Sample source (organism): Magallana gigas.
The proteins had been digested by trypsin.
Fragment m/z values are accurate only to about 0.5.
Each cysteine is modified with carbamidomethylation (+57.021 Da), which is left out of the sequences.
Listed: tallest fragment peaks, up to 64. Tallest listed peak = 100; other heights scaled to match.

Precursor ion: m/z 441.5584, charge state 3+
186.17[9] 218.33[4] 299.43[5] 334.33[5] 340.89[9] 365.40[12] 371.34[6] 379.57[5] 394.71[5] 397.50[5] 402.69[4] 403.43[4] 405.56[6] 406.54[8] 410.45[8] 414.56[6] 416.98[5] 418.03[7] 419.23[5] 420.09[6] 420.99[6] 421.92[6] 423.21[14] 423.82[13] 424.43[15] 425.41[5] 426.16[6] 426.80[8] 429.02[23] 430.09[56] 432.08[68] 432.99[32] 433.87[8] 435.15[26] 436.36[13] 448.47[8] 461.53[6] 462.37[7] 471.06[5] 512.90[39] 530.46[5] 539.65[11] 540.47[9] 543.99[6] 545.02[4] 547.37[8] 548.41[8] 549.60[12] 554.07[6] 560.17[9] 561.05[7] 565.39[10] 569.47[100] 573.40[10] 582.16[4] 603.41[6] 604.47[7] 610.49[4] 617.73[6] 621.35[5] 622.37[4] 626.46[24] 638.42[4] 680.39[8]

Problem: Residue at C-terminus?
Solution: Lysine, symbol K.

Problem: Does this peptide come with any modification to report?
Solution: No reportable modification.

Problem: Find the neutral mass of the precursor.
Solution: 1321.653 Da, calculated as (m/z − 1.00728) × 3.

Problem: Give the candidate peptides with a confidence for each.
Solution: ANIKSEDEAFAK
Est. probability: 99%

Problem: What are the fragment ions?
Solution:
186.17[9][b_2] 218.33[4][y_2] 299.43[5][none] 334.33[5][none] 340.89[9][y_6^2] 365.40[12][y_3] 371.34[6][none] 379.57[5][none] 394.71[5][none] 397.50[5][none] 402.69[4][none] 403.43[4][none] 405.56[6][none] 406.54[8][none] 410.45[8][none] 414.56[6][none] 416.98[5][none] 418.03[7][none] 419.23[5][none] 420.09[6][none] 420.99[6][none] 421.92[6][none] 423.21[14][none] 423.82[13][none] 424.43[15][none] 425.41[5][none] 426.16[6][none] 426.80[8][none] 429.02[23][none] 430.09[56][none] 432.08[68][none] 432.99[32][none] 433.87[8][none] 435.15[26][none] 436.36[13][none] 448.47[8][none] 461.53[6][none] 462.37[7][none] 471.06[5][none] 512.90[39][y_9^2] 530.46[5][none] 539.65[11][none] 540.47[9][none] 543.99[6][none] 545.02[4][none] 547.37[8][y_5-H2O] 548.41[8][none] 549.60[12][none] 554.07[6][none] 560.17[9][none] 561.05[7][none] 565.39[10][y_5] 569.47[100][y_10^2] 573.40[10][none] 582.16[4][none] 603.41[6][none] 604.47[7][none] 610.49[4][none] 617.73[6][none] 621.35[5][none] 622.37[4][none] 626.46[24][y_11^2] 638.42[4][none] 680.39[8][y_6]

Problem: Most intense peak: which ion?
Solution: mz=569.47; ion=y_10^2; description=the last 10 residues (IKSEDEAFAK), charge 2+

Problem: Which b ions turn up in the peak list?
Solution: b2.